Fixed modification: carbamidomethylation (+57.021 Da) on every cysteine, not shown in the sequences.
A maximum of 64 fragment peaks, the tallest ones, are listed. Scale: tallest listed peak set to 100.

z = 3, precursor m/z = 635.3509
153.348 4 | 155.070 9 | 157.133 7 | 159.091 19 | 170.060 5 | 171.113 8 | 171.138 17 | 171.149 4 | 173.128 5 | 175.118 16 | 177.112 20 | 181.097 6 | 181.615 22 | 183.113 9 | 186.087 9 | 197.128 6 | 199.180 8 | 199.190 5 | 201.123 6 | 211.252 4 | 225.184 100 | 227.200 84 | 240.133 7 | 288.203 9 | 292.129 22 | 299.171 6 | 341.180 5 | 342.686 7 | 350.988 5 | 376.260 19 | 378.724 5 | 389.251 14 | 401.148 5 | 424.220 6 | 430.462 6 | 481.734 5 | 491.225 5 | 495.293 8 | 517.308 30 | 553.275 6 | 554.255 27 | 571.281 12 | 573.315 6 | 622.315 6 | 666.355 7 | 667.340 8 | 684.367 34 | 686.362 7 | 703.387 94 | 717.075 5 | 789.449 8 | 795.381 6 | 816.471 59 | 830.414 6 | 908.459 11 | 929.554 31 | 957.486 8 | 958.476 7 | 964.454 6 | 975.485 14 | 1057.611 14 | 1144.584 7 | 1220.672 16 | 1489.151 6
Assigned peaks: 159.091 = immonium W; 171.113 = GI internal; 173.128 = IS-CO internal; 175.118 = y1+; 183.113 = IS-H2O internal; 186.087 = b2+; 201.123 = IS internal; 288.203 = y2+; 292.129 = YQ internal; 299.171 = b3+; 389.251 = y3+; 517.308 = y4+; 553.275 = b6-H2O+; 554.255 = b6-NH3+; 571.281 = b6+; 666.355 = b7-H2O+; 667.340 = b7-NH3+; 684.367 = b7+; 686.362 = y5-NH3+; 703.387 = y5+; 816.471 = y6+; 929.554 = y7+; 957.486 = b9-H2O+; 975.485 = b9+; 1057.611 = y8+; 1220.672 = y9+
Top candidate: QGISNAIYQLLWQTLR
Probability: 0.99
Chemical formula: C87H138N24O24
Mass error: -0.4 ppm
Intensity explained: 52%
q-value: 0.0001
From protein: THO complex subunit 2 (tho2, E2QCS8)
Residues: 101-116
Measured neutral mass: 1903.031 Da
Residues the ladder does not order: Q1-G2, S4-A6

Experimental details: The sample was taken from Drosophila melanogaster. Sample conditions: material: ovary; genotype: transgenic Zucchini-TurboID; treatment: bait: Zucchini-TurboID; extract: streptavidin-enriched biotinylated peptides. Digestion enzyme: trypsin. The spectra come from Orbitrap Eclipse, and fragmentation was by HCD.